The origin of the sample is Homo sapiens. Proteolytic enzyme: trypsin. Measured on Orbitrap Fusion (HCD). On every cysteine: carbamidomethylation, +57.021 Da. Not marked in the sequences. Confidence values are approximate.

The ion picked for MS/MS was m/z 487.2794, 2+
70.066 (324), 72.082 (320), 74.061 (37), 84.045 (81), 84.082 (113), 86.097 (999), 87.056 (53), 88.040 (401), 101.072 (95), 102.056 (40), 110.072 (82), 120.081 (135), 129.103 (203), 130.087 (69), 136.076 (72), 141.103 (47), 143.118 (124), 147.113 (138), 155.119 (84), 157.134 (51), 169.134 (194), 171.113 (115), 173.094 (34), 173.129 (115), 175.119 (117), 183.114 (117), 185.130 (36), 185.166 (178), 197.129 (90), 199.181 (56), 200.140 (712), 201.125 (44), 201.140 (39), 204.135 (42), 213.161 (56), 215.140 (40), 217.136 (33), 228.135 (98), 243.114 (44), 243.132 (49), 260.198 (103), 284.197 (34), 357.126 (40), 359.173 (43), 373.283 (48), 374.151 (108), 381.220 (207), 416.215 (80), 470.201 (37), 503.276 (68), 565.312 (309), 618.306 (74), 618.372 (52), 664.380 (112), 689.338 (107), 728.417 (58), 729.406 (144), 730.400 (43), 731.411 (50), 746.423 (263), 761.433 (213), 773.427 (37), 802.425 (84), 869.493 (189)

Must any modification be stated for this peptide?
No, none.

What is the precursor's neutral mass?
972.544 Da, where the mass equals 2 times (m/z − 1.00728).

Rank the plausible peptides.
NIQNMILK
Probability: 99%

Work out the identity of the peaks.
* 84.045 = Imm-Q-NH3
* 84.082 = Imm-K-NH3
* 86.097 = Imm-L/I
* 87.056 = a1
* 101.072 = Imm-Q
* 129.103 = y1-H2O
* 130.087 = y1-NH3
* 147.113 = y1
* 200.140 = a2
* 228.135 = b2
* 260.198 = y2
* 359.173 = internal NMI
* 373.283 = y3
* 374.151 = internal QNM
* 618.372 = y5
* 729.406 = y6-NH3
* 746.423 = y6